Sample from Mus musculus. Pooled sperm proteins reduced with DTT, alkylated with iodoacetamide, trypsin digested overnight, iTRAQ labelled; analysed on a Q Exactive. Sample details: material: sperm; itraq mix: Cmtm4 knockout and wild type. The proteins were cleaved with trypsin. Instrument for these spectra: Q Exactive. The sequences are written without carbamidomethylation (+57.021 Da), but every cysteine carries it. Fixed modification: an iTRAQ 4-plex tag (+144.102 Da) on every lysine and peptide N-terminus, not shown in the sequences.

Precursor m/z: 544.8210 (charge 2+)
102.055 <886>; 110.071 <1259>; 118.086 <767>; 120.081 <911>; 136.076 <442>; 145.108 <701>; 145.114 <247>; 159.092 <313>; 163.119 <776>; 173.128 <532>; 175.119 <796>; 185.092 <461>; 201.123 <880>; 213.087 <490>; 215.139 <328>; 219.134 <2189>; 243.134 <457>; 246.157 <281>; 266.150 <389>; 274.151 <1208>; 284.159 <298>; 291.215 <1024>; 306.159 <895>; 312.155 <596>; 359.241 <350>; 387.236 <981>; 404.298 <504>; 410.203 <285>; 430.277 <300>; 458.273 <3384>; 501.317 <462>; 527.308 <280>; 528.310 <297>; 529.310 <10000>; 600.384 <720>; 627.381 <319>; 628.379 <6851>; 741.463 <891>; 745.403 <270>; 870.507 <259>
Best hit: EIAAVIETV - 99%
Modifications: only the fixed ones; Molecular formula: C46[13C]3H85N10[15N]O16; Calculated mass: 1087.6247 Da; Mass error: +2.5 ppm; Cleavages seen: 8 of 8; Protein match: COMM domain-containing protein 6 (Commd6, Q3V4B5); Location: 79-87; Organism: Mus musculus; Precursor neutral mass: 1087.627 Da; Order not shown by the fragments: none
Peak labels: 529.310 b4 | 628.379 b5 | 458.273 b3 | 219.134 y2 | 274.151 b1 | 387.236 b2 | 741.463 b6 | 102.055 immonium E | 201.123 y2-H2O | 118.086 y1 | 600.384 a5 | 145.108 whole tag | 501.317 a4 | 243.134 IE internal | 359.241 a2 | 215.139 IE-CO internal | 430.277 a3 | 246.157 a1 | 870.507 b7